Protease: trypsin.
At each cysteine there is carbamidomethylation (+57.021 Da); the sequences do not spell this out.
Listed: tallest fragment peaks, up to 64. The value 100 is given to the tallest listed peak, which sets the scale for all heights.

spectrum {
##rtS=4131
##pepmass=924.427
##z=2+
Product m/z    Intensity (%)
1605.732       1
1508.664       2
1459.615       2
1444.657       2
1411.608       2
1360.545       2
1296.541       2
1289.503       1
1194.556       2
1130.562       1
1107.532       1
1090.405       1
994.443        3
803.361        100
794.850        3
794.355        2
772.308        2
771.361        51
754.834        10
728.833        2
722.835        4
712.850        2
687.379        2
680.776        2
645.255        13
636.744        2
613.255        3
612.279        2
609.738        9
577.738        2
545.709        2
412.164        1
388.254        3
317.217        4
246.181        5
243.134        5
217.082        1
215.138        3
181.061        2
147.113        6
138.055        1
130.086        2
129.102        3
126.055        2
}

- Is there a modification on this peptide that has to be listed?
  Yes, as follows: oxidation on M10.

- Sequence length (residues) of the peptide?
  17 amino acid residues.

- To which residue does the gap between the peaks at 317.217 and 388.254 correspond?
  With a residue mass of 71.037, alanine (A) matches the gap of 71.037.

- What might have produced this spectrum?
  IEPPGCSLCM[Oxidation]GNQAAVK
Assignment confidence: almost certain, 99%
Next best: none

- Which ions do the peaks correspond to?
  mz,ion
129.10,y1-H2O
130.09,y1-NH3
147.11,y1
215.14,a2
243.13,b2
246.18,y2
317.22,y3
388.25,y4
412.16,PPGC internal
612.28,PPGCSL internal
687.38,y7
722.84,y14-CH4SO(2+)
754.83,y14(2+)
771.36,y15-CH4SO(2+)
794.36,y15-H2O(2+)
794.85,y15-NH3(2+)
803.36,y15(2+)
994.44,y9
1107.53,y10
1130.56,y11-CH4SO
1194.56,y11
1411.61,y13
1444.66,y14-CH4SO
1508.66,y14

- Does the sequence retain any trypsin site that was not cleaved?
  Missed sites: 0.

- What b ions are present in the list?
  b2.

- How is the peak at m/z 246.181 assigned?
  You are looking at y2 at m/z 246.181, which corresponds to the last 2 residues (VK), charge 1+.

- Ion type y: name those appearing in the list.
  y1, y2, y3, y4, y7, y9, y10, y11, y13, y14 and y15.